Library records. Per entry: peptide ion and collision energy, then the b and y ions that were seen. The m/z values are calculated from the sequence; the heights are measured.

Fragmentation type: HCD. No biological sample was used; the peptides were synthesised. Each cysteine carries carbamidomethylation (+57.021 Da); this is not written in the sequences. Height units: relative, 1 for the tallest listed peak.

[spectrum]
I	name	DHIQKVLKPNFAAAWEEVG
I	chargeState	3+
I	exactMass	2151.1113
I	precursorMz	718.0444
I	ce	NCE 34
- 175.1077,0.51 <y2>
- 253.0931,1.00 <b2>
- 304.1503,0.03 <y3>
- 366.1772,0.52 <b3>
- 481.7927,0.02 <b8^2>
- 494.2358,0.22 <b4>
- 622.3307,0.14 <b5>
- 660.8748,0.05 <b11^2>
- 696.3933,0.10 <b12^2>
- 721.3992,0.18 <b6>
- 731.9119,0.21 <b13^2>
- 767.4304,0.57 <b14^2>
- 834.4832,0.31 <b7>
- 860.4701,0.25 <b15^2>
- 924.9914,0.17 <b16^2>
- 962.5782,0.09 <b8>
- 989.5127,0.08 <b17^2>

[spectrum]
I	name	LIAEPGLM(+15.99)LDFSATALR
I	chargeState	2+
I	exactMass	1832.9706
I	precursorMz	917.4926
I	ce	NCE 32
- 175.1190,0.05 <y1>
- 227.1754,0.28 <b2>
- 288.2030,0.01 <y2>
- 298.2125,0.17 <b3>
- 359.2401,0.03 <y3>
- 427.2551,0.04 <b4>
- 460.2878,0.03 <y4>
- 531.3250,0.04 <y5>
- 570.7896,0.01 <y10^2>
- 581.3293,0.01 <b6>
- 618.3569,0.07 <y6>
- 627.3315,0.01 <y11^2>
- 704.3687,1.00 <y13^2>
- 765.4254,0.22 <y7>
- 768.8900,0.01 <y14^2>
- 841.4488,0.01 <b8>
- 880.4523,0.20 <y8>
- 993.5364,0.21 <y9>
- 1140.5718,0.13 <y10>
- 1253.6559,0.03 <y11>
- 1310.6772,0.07 <y12>
- 1407.7301,0.36 <y13>
- 1536.7727,0.02 <y14>
- 1607.8098,0.05 <y15>

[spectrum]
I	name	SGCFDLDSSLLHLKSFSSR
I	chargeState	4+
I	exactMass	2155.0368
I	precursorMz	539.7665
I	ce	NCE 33
- 145.0608,0.20 <b2>
- 175.1190,0.06 <y1>
- 262.1510,0.01 <y2>
- 292.1454,0.01 <y5^2>
- 305.0914,0.45 <b3>
- 321.1786,0.03 <y8^3>
- 349.1830,0.12 <y3>
- 356.1928,0.04 <y6^2>
- 358.8733,0.03 <y9^3>
- 396.5680,0.03 <y10^3>
- 412.7349,0.05 <y7^2>
- 425.5787,0.03 <y11^3>
- 452.1598,0.05 <b4>
- 454.5894,0.11 <y12^3>
- 481.2643,0.51 <y8^2>
- 492.9317,0.06 <y13^3>
- 496.2514,0.09 <y4>
- 530.6264,0.04 <y14^3>
- 537.8063,0.47 <y9^2>
- 567.1868,0.30 <b5>
- 568.9687,0.04 <y15^3>
- 583.2834,0.31 <y5>
- 594.3484,0.33 <y10^2>
- 617.9915,0.06 <y16^3>
- 637.8644,0.56 <y11^2>
- 671.3350,0.03 <y17^3>
- 680.2708,0.06 <b6>
- 681.3804,0.99 <y12^2>
- 711.3784,0.32 <y6>
- 738.8939,1.00 <y13^2>
- 795.2978,0.03 <b7>
- 795.4359,0.35 <y14^2>
- 824.4625,0.27 <y7>
- 852.9494,0.32 <y15^2>
- 926.4836,0.08 <y16^2>
- 961.5214,0.21 <y8>
- 1074.6055,0.04 <y9>

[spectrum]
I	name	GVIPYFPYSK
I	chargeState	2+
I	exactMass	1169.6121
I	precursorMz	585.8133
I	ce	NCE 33
- 147.1128,0.85 <y1>
- 157.0972,0.27 <b2>
- 234.1448,0.28 <y2>
- 451.2263,0.43 <y7^2>
- 494.2609,1.00 <y4>
- 641.3293,0.37 <y5>
- 804.3926,0.27 <y6>
- 901.4454,0.90 <y7>

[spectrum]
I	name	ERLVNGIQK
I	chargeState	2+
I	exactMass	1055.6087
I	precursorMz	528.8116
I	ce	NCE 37
- 147.1128,0.28 <y1>
- 275.1714,0.15 <y2>
- 286.1510,0.07 <b2>
- 306.6768,0.02 <b5^2>
- 335.1876,0.07 <b6^2>
- 388.2554,0.01 <y3>
- 391.7296,0.01 <b7^2>
- 399.2350,0.04 <b3>
- 445.2769,0.04 <y4>
- 464.2903,0.07 <y8^2>
- 498.3035,0.09 <b4>
- 559.3198,0.04 <y5>
- 612.3464,0.09 <b5>
- 658.3882,0.02 <y6>
- 669.3679,1.00 <b6>
- 771.4723,0.03 <y7>
- 782.4519,0.56 <b7>
- 910.5105,0.18 <b8>

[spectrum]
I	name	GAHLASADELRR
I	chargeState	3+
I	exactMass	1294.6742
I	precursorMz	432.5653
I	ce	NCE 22
- 129.0659,0.02 <b2>
- 175.1190,0.04 <y1>
- 222.6557,0.14 <y3^2>
- 266.1248,0.31 <b3>
- 287.1770,0.25 <y4^2>
- 331.2201,0.01 <y2>
- 344.6905,0.01 <y5^2>
- 362.1747,0.01 <b8^2>
- 379.2088,0.12 <b4>
- 380.2090,0.04 <y6^2>
- 423.7250,0.15 <y7^2>
- 426.6960,0.01 <b9^2>
- 444.3041,0.01 <y3>
- 450.2459,0.05 <b5>
- 459.2436,0.79 <y8^2>
- 515.7856,1.00 <y9^2>
- 537.2780,0.01 <b6>
- 561.2885,0.02 <b11^2>
- 573.3467,0.01 <y4>
- 584.3151,0.17 <y10^2>
- 608.3151,0.01 <b7>
- 723.3420,0.05 <b8>
- 852.3846,0.02 <b9>

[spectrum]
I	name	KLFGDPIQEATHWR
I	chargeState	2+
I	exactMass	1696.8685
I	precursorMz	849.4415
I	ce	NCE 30
- 175.1190,0.58 <y1>
- 242.1863,0.25 <b2>
- 361.1983,0.24 <y2>
- 389.2547,0.21 <b3>
- 498.2572,0.50 <y3>
- 561.3031,1.00 <b5>
- 569.2936,0.17 <y9^2>
- 599.3049,0.16 <y4>
- 670.3420,0.33 <y5>
- 799.3846,0.21 <y6>
- 927.4431,0.15 <y7>
- 1040.5272,0.12 <y8>
- 1137.5800,0.80 <y9>
- 1309.6284,0.12 <y11>

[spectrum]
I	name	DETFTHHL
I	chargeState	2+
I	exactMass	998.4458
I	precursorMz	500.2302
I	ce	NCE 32
- 132.1019,0.28 <y1>
- 245.0768,0.88 <b2>
- 269.1608,1.00 <y2>
- 327.6715,0.04 <y5^2>
- 346.1245,0.19 <b3>
- 378.1954,0.18 <y6^2>
- 406.2197,0.31 <y3>
- 507.2674,0.57 <y4>
- 654.3358,0.50 <y5>
- 755.3835,0.66 <y6>

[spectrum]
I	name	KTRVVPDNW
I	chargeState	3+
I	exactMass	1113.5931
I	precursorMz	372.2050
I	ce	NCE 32
- 205.0972,0.57 <y1>
- 230.1499,0.13 <b2>
- 243.1634,0.09 <b4^2>
- 292.6976,0.16 <b5^2>
- 386.2510,0.22 <b3>
- 398.7374,0.14 <b7^2>
- 485.3195,0.29 <b4>
- 584.3879,1.00 <b5>
- 796.4676,0.42 <b7>

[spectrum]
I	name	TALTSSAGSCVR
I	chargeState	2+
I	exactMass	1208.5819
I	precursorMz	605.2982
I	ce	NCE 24
- 173.0921,0.55 <b2>
- 175.1190,0.07 <y1>
- 274.1874,0.02 <y2>
- 286.1761,0.42 <b3>
- 325.1580,0.01 <y6^2>
- 387.2238,0.28 <b4>
- 412.1900,0.02 <y8^2>
- 434.2180,0.07 <y3>
- 462.7138,0.08 <y9^2>
- 474.2558,0.06 <b5>
- 519.2559,0.44 <y10^2>
- 521.2501,0.12 <y4>
- 554.7744,0.02 <y11^2>
- 561.2878,0.04 <b6>
- 578.2715,0.66 <y5>
- 632.3250,0.05 <b7>
- 649.3086,0.44 <y6>
- 689.3464,0.02 <b8>
- 736.3406,0.56 <y7>
- 776.3785,0.01 <b9>
- 823.3727,0.92 <y8>
- 924.4203,1.00 <y9>
- 1035.4775,0.01 <b11>
- 1037.5044,0.28 <y10>
- 1108.5415,0.01 <y11>

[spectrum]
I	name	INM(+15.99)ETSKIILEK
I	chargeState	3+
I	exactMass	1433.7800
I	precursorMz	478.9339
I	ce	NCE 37
- 147.1128,1.00 <y1>
- 228.1343,0.15 <b2>
- 276.1554,0.69 <y2>
- 372.2549,0.02 <y6^2>
- 375.1697,0.03 <b3>
- 389.2395,0.81 <y3>
- 410.6971,0.03 <b7^2>
- 415.7709,0.06 <y7^2>
- 466.2948,0.15 <y8^2>
- 502.3235,0.63 <y4>
- 504.2122,0.03 <b4>
- 530.8160,0.07 <y9^2>
- 604.3337,0.19 <y10^2>
- 615.4076,0.40 <y5>
- 661.3552,0.18 <y11^2>
- 743.5026,0.15 <y6>
- 820.3869,0.15 <b7>
- 830.5346,0.29 <y7>
- 931.5823,0.35 <y8>
- 933.4710,0.12 <b8>
- 1046.5551,0.04 <b9>
- 1060.6249,0.27 <y9>

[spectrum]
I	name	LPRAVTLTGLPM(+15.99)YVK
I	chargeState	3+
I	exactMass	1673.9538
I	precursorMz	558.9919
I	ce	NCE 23
- 147.1128,0.03 <y1>
- 246.1812,0.01 <y2>
- 319.7029,0.04 <b6^2>
- 327.1700,0.21 <y5^2>
- 367.2452,0.04 <b3>
- 376.2449,0.06 <b7^2>
- 383.7120,0.03 <y6^2>
- 409.2445,0.02 <y3>
- 412.2227,0.01 <y7^2>
- 426.7687,0.08 <b8^2>
- 455.2794,0.16 <b9^2>
- 462.7466,0.13 <y8^2>
- 511.8215,0.09 <b10^2>
- 519.2886,0.01 <y9^2>
- 537.3508,0.04 <b5>
- 556.2800,0.01 <y4>
- 633.8655,0.01 <b12^2>
- 638.3984,0.21 <b6>
- 653.3327,1.00 <y5>
- 715.3972,0.01 <b13^2>
- 751.4825,0.26 <b7>
- 766.4167,0.07 <y6>
- 781.4421,0.03 <y14^2>
- 823.4382,0.39 <y7>
- 852.5302,0.05 <b8>
- 909.5516,0.38 <b9>
- 924.4859,0.21 <y8>
- 1022.6357,0.07 <b10>
- 1037.5699,0.01 <y9>

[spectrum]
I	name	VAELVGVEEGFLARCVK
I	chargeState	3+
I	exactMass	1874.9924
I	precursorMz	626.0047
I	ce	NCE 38
- 147.1128,0.15 <y1>
- 171.1128,1.00 <b2>
- 246.1812,0.05 <y2>
- 300.1554,0.68 <b3>
- 373.7207,0.01 <y6^2>
- 406.2119,0.10 <y3>
- 413.2395,0.16 <b4>
- 447.2549,0.01 <y7^2>
- 475.7657,0.10 <y8^2>
- 540.2869,0.15 <y9^2>
- 562.3130,0.13 <y4>
- 569.3293,0.01 <b6>
- 604.8082,0.25 <y10^2>
- 633.3501,0.32 <y5>
- 654.3425,0.08 <y11^2>
- 682.8532,0.51 <y12^2>
- 732.3874,0.25 <y13^2>
- 746.4341,0.30 <y6>
- 788.9294,0.07 <y14^2>
- 853.4507,0.04 <y15^2>
- 888.9693,0.03 <y16^2>
- 893.5026,0.17 <y7>
- 950.5240,0.74 <y8>
- 1079.5667,0.48 <y9>
- 1208.6093,0.50 <y10>
- 1307.6776,0.07 <y11>
- 1364.6991,0.35 <y12>
- 1463.7675,0.08 <y13>